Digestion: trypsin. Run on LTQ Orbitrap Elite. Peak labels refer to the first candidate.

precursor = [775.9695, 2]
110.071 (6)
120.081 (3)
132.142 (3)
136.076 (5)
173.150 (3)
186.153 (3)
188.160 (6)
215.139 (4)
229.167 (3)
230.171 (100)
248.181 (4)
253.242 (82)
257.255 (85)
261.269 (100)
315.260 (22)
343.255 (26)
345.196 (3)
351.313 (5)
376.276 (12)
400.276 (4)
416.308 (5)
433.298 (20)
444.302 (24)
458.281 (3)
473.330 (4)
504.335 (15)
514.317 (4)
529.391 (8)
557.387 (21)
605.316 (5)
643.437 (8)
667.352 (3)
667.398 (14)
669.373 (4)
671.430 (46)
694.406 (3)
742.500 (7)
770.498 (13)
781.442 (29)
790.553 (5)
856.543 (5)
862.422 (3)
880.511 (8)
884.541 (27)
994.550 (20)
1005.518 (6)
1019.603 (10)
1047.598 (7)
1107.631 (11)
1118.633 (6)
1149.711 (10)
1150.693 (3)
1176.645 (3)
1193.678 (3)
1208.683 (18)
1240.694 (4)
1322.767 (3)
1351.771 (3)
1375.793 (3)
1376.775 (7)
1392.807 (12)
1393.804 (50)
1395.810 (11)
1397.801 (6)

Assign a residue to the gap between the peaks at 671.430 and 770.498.
A residue mass of 99.068, that of valine (V), matches the observed gap of 99.068.

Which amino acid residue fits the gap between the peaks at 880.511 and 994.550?
The residue mass of asparagine (N) is 114.043, which matches the gap of 114.039.

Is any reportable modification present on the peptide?
Yes, report a TMT 6/10/11-plex tag on the N-terminus and a TMT 6/10/11-plex tag on K10.

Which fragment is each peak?
376.276 → y1 +K(tmt)
433.298 → y2 +G
504.335 → y3 +A
667.398 → y4 +Y
781.442 → y5 +N
880.511 → y6 +V
994.550 → y7 +N
1107.631 → y8 +L
1208.683 → y9 +T
343.255 → b1 +(tmt)-L
444.302 → b2 +T
557.387 → b3 +L
671.430 → b4 +N
770.498 → b5 +V
884.541 → b6 +N
1047.598 → b7 +Y
1118.633 → b8 +A
315.260 → a1
416.308 → a2
529.391 → a3
643.437 → a4
742.500 → a5
856.543 → a6
1019.603 → a7
136.076 → Imm-Y
230.171 → whole tag

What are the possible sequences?
(tmt)-LTLNVNYAGK(tmt) (99%)

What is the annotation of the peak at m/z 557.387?
m/z 557.387 is b3: the first 3 residues (LTL), charge 1+.